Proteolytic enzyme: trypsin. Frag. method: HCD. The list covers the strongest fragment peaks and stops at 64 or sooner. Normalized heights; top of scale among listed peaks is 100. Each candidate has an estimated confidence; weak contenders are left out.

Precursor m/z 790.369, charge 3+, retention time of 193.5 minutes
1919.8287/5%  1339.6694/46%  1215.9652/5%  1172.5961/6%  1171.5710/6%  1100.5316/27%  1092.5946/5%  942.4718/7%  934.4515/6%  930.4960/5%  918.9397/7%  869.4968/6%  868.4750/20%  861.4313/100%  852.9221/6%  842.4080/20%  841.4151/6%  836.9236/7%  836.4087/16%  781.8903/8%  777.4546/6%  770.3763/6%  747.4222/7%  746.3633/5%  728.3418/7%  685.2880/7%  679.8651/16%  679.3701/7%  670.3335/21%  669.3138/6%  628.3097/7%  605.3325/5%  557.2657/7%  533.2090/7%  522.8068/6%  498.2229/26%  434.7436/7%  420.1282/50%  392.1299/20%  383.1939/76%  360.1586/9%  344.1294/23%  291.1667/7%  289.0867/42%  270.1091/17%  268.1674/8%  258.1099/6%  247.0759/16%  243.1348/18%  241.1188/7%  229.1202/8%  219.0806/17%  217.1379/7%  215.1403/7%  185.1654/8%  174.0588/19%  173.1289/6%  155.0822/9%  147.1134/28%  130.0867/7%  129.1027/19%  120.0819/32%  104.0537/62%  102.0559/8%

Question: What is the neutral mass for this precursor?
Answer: First m/z − 1.00728, then × 3: 2368.085 Da.

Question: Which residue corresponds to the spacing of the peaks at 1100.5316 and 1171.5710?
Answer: Difference 71.0394, in line with alanine (A) (residue mass 71.0371).

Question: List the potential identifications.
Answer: [Acetyl]-MDMLDPGLDPAASATAAAAASHDK
ID confidence: 99%

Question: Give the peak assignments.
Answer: 104.0537 = imm M | 129.1027 = y1-H2O | 130.0867 = y1-NH3 | 147.1134 = y1 | 155.0822 = internal PG | 174.0588 = b1 | 219.0806 = internal DM-CO | 229.1202 = internal LD | 247.0759 = internal DM | 268.1674 = internal PGL | 270.1091 = internal DPG | 289.0867 = b2 | 360.1586 = internal DML | 383.1939 = internal LDPG | 392.1299 = a3 | 420.1282 = b3 | 533.2090 = b4 | 557.2657 = y5 | 628.3097 = y6 | 670.3335 = y15++ | 770.3763 = y8 | 841.4151 = y9 | 852.9221 = y19-NH3++ | 861.4313 = y19++ | 918.9397 = y20++ | 942.4718 = y10 | 1100.5316 = y12 | 1171.5710 = y13 | 1339.6694 = y15